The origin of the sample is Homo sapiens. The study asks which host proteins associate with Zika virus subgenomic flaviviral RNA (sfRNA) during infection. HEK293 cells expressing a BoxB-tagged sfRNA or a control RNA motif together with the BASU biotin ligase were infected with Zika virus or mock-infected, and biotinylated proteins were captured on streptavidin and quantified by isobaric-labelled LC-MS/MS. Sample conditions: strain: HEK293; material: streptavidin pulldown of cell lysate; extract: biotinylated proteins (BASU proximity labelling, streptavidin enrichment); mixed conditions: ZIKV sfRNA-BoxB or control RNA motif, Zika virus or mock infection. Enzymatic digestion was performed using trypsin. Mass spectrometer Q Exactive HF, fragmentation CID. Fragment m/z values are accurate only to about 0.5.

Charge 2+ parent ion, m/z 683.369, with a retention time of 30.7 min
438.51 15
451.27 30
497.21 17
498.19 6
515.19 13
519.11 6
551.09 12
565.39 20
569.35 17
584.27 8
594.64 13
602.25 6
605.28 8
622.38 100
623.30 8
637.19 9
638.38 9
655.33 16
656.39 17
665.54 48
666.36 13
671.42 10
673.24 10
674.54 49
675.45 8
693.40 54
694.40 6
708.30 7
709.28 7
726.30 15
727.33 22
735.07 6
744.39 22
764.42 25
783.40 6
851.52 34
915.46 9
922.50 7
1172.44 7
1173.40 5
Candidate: EVTNASAAGNK(+304.21) (99%)
Elemental formula: C50[13C]7H97N15[15N]2O21
Monoisotopic mass: 1364.7220 Da
Matched intensity: 72%
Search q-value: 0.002
Species: Homo sapiens
Order not fixed by the main ion series: E1-V2, T3-N4
Labelled peaks:
451.27 y1
565.39 y2
622.38 y3
693.40 y4
764.42 y5
851.52 y6
922.50 y7
569.35 y9++
515.19 b5
602.25 b6
673.24 b7
744.39 b8
915.46 b10
605.28 y3-NH3
497.21 b5-H2O
584.27 b6-H2O
655.33 b7-H2O
726.30 b8-H2O
727.33 b8-NH3
783.40 b9-H2O
674.54 precursor-H2O++
623.30 y3 M+1
694.40 y4 M+1